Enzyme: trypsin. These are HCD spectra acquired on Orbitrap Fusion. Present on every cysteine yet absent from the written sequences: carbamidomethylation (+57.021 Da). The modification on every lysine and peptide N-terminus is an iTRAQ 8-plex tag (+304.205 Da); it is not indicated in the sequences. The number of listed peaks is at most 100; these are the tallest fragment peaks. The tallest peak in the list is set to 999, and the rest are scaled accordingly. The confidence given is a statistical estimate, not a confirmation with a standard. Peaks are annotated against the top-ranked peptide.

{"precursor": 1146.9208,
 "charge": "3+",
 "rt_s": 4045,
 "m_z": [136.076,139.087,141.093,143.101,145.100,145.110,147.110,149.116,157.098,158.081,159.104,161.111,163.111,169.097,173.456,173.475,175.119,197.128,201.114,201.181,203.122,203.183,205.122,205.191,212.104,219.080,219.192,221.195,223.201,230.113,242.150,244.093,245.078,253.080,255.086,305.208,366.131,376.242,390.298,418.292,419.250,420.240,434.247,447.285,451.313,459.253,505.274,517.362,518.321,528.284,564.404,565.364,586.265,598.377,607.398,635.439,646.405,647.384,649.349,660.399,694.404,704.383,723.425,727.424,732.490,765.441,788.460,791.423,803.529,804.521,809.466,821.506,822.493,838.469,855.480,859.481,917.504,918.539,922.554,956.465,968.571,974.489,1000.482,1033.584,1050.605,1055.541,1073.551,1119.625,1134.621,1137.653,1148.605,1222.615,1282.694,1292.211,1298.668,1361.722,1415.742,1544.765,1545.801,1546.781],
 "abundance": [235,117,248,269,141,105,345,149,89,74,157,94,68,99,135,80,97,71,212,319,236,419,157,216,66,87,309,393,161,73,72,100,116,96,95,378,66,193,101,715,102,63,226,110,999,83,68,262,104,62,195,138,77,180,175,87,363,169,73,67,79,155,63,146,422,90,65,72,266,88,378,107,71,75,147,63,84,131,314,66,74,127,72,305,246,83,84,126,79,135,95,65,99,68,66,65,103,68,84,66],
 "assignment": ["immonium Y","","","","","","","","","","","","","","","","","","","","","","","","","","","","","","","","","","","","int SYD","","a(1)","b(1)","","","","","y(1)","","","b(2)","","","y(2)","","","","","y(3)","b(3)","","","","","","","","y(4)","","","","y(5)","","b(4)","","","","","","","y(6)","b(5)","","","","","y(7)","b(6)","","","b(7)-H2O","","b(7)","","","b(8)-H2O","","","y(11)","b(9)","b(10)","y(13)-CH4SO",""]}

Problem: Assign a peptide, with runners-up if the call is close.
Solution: IVEYLQSYDEITAM(ox)TGDGVN(deam)DAPALK (95%)

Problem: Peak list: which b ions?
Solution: b1, b2, b3, b4, b5, b6, b7, b9 and b10.

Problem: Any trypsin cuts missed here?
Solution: Count: 0.

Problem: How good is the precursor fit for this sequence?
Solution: Theory gives m/z 1146.9197; the error is then +0.9 ppm.